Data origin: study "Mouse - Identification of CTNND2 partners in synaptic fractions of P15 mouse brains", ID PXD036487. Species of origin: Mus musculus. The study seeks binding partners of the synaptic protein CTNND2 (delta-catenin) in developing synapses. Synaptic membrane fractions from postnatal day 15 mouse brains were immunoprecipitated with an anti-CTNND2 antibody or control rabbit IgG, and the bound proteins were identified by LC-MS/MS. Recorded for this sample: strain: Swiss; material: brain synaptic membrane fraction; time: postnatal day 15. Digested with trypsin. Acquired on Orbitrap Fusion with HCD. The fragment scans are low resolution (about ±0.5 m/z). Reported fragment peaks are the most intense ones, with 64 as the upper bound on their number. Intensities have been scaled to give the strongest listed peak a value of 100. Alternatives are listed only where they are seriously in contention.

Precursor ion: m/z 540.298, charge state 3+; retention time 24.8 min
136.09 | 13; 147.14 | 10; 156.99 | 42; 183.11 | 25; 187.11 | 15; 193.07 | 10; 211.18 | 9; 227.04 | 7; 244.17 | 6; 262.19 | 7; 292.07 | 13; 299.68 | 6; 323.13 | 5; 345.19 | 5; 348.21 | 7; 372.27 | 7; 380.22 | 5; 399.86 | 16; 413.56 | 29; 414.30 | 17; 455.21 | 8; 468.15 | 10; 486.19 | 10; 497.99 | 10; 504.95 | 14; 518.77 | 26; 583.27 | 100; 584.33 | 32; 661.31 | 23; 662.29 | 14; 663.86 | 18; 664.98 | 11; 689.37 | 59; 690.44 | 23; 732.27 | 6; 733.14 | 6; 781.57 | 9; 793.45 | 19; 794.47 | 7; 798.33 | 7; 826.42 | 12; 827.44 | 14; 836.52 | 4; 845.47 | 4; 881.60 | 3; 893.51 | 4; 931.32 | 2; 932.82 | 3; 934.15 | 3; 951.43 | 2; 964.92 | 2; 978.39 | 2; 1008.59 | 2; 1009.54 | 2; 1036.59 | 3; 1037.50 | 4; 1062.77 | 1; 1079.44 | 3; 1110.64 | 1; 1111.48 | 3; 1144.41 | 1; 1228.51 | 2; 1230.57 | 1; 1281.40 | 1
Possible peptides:
1. SRGFAGLHPIPPQGGK 99%
Elemental formula: C73H115N23O19; Share of listed intensity explained: 56%; Organism: Mus musculus; Stretches of unproven order: S1-R2, G3-L7, P9-I10, Q13-G15
Fragment ions: 583.27 y6, 689.37 b7, 584.33 y6 isotope, 413.56 b8^2+, 518.77 b10^2+, 661.31 a7, 690.44 b7 isotope, 793.45 y8, 187.11 y2-NH3, 292.07 y6^2+, 826.42 b8, 486.19 y5, 468.15 y5-H2O, 147.14 y1, 794.47 y8 isotope, 227.04 b2-NH3, 372.27 y4-NH3, 244.17 b2, 345.19 b7^2+, 1036.59 b10, 1230.57 b12